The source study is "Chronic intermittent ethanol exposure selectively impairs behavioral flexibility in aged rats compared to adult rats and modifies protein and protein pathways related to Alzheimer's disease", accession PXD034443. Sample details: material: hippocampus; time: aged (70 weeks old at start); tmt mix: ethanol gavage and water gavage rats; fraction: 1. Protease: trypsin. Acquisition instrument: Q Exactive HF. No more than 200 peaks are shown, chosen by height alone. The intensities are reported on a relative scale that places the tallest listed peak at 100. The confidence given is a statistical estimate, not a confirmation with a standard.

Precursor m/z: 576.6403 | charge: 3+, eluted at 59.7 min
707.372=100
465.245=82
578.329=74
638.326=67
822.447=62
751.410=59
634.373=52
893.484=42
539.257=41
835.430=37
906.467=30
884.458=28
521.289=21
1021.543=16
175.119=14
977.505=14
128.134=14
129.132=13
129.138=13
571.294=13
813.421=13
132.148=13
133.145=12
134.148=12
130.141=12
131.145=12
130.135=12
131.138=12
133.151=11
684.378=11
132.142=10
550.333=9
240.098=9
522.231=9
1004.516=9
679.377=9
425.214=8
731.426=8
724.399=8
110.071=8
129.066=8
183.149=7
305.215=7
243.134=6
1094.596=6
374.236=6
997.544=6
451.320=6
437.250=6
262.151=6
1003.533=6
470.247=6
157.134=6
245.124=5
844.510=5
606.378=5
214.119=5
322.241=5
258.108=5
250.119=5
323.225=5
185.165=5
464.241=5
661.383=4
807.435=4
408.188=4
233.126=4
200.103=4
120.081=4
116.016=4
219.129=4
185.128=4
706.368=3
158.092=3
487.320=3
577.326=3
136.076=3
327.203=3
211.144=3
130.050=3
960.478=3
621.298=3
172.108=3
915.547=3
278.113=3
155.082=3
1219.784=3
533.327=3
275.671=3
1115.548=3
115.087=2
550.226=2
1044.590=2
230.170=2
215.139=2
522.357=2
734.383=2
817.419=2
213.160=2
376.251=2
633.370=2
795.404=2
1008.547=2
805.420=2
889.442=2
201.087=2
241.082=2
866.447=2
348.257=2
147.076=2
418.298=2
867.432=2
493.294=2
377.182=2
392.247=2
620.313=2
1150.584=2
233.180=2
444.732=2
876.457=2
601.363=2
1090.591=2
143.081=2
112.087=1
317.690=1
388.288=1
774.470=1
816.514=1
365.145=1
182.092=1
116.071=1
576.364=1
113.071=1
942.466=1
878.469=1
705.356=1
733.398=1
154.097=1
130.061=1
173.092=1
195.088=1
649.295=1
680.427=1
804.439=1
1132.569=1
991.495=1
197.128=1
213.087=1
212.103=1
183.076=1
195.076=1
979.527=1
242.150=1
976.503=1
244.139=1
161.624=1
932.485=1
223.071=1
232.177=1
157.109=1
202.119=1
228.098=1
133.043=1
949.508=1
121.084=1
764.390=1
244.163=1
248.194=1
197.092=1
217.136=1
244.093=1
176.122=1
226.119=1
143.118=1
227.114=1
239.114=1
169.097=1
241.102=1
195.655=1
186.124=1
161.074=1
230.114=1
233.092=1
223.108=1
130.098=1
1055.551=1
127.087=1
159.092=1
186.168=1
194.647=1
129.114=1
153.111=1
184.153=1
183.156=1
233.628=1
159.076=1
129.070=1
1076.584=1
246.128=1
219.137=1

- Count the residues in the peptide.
  12 residues.

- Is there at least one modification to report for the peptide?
  Yes, record a TMTpro tag on the N-terminus and carbamidomethylation on C1.

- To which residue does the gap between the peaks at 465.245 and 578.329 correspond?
  Between the peaks lies a gap of 113.084, matching leucine or isoleucine (L/I), for which the residue mass is 113.084.

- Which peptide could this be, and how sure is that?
  [+304.2071]-C[+57.0215]LEQAALVNYSR (0.99)

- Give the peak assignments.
  Imm-R-NH3	112.09
int AA-CO	115.09
tag reporter	128.13
Imm-R	129.11
tag reporter	129.13
tag reporter	129.14
tag reporter	130.14
tag reporter	130.14
tag reporter	131.14
tag reporter	131.15
tag reporter	132.14
tag reporter	132.15
Imm-C(cam)	133.04
tag reporter	133.15
tag reporter	133.15
tag reporter	134.15
Imm-Y	136.08
int AA	143.08
y1-H2O	157.11
int AL-CO	157.13
y1-NH3	158.09
int QA-CO	172.11
y1	175.12
y1 iso1	176.12
int AL	185.13
int LV-CO	185.17
int VN-CO	186.12
int LV-CO iso1	186.17
int QA	200.10
int LV	213.16
int VN	214.12
int LE-CO	215.14
int EQ-CO	230.11
int EQ-H2O	240.10
int EQ-H2O iso1	241.10
int LE	243.13
y2-H2O	244.14
y2-NH3	245.12
y2-NH3 iso1	246.13
int NY-CO	250.12
int EQ	258.11
y2	262.15
int NY	278.11
intact tag	305.22
int LVN	327.20
int NYS	365.15
int VNY	377.18
y3-NH3	408.19
y3	425.21
a1	437.25
b1	465.25
y4-NH3	522.23
y4	539.26
a2	550.33
b2	578.33
y5-H2O	620.31
y5-NH3	621.30
y5	638.33
a3	679.38
b3	707.37
y6-H2O	733.40
y6-NH3	734.38
y6	751.41
y7-H2O	804.44
y7-NH3	805.42
a4	807.44
b4-H2O	817.42
y7	822.45
b4	835.43
y8-NH3	876.46
a5	878.47
b5-NH3	889.44
y8	893.48
b5	906.47
a6	949.51
b6-NH3	960.48
b6	977.51
y9-H2O	1003.53
y9-NH3	1004.52
y9	1021.54
b7	1090.59
y10-H2O	1132.57
y10	1150.58